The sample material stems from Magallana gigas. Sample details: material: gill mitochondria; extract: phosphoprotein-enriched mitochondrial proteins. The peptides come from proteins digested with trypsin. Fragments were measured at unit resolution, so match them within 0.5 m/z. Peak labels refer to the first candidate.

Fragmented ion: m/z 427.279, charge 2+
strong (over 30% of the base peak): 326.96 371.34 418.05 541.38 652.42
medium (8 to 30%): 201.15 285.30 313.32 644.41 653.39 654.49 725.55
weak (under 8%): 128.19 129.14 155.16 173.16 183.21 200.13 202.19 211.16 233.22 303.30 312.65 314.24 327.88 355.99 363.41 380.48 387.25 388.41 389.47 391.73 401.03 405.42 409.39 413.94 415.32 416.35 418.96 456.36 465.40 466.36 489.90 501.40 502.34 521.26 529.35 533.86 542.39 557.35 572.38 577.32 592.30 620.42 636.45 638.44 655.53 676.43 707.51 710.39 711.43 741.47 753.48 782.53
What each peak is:
y5+: 541.38
y6+: 654.49
y7+: 725.55
y7++: 363.41
y8+: 782.53
b8+: 707.51
y2-NH3+: 201.15
a4+: 285.30
b4+ or y3-H2O+: 313.32
p-H2O++: 418.05
y5+ iso1: 542.39
y6+ iso1: 655.53
First choice: AGAIPLLAK [0.99]
Modifications: none | Monoisotopic mass: 852.5433 Da | Bonds covered: 5 of 8 | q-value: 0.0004 | Neutral mass: 852.543 Da